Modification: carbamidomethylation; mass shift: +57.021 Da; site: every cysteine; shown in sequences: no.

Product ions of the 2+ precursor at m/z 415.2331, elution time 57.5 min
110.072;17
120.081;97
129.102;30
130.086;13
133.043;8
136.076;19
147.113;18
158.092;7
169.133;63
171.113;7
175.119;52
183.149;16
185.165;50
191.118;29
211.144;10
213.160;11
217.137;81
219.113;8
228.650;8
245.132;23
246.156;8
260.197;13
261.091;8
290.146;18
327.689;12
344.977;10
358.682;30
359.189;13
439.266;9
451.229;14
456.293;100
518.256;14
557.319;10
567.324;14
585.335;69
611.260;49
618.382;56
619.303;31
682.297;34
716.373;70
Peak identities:
  158.092 y1-NH3
  175.119 y1
  217.137 a2
  228.650 y4²⁺
  245.132 b2
  246.156 y2
  439.266 y4-NH3
  456.293 y4
  567.324 y5-H2O
  585.335 y5
  716.373 y6
Suggested sequence: IMEPLAR (secure)
Theoretical neutral mass: 828.4528 Da | Matched intensity: 38% | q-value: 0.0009 | Protein match: Protein CEBPZOS (Cebpzos, Q8BTE5) | Protein's organism: Mus musculus | Observed mass: 828.452 Da | Order not shown by the fragments: P4-L5

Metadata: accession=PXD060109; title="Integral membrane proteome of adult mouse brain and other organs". The sample was sourced from Mus musculus. Sample conditions: genotype: wild type; material: heart; extract: integral membrane fraction (carbonate-extracted); time: adult. Proteins were subjected to digestion with trypsin.